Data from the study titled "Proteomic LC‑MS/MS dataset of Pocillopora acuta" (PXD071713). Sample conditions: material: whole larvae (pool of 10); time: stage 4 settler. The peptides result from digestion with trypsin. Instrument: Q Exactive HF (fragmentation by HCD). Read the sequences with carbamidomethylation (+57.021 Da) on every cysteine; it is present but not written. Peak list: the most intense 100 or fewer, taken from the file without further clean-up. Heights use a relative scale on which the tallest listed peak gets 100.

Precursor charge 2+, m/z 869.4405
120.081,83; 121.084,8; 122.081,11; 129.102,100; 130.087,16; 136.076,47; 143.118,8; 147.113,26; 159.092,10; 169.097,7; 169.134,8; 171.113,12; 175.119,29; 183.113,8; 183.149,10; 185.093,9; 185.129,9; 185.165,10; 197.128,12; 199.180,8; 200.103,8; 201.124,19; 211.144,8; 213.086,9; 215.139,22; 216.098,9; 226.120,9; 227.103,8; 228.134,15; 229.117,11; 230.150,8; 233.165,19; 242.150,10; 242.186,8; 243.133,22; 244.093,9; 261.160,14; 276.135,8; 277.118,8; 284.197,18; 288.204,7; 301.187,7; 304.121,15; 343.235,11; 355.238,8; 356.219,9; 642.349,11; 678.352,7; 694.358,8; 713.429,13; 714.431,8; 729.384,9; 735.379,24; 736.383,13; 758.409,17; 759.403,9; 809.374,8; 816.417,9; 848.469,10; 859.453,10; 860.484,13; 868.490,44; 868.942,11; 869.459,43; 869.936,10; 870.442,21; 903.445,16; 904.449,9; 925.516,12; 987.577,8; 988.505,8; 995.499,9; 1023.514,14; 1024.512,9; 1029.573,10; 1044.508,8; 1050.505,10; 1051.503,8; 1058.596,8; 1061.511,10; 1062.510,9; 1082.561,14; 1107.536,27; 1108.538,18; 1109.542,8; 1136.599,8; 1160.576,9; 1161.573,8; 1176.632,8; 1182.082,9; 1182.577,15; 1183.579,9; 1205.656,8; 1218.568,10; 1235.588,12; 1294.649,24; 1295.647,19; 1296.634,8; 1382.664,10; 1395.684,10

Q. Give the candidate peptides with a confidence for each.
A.
* ELLFQGFSSSPSDPVK (0.99)

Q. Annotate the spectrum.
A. 120.081 F immonium | 121.084 F immonium M+1 | 129.102 y1-H2O | 130.087 y1-NH3 | 147.113 y1 | 215.139 a2 | 243.133 b2 | 343.235 y3 | 356.219 b3 | 642.349 y6 | 729.384 y7 | 816.417 y8 | 903.445 y9 | 904.449 y9 M+1 | 1050.505 y10 | 1051.503 y10 M+1 | 1107.536 y11 | 1108.538 y11 M+1 | 1109.542 y11 M+2 | 1218.568 y12-NH3 | 1235.588 y12 | 1382.664 y13

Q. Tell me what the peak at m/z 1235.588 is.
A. m/z 1235.588 is labelled y12, which refers to the last 12 residues (QGFSSSPSDPVK), charge 1+.

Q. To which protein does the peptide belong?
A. Dystroglycan-type cadherin-like domain-containing protein (pdam_00007956, A0A3M6UF04, Pocillopora damicornis), residues 38 to 53 (other genes whose proteins hold it: 1).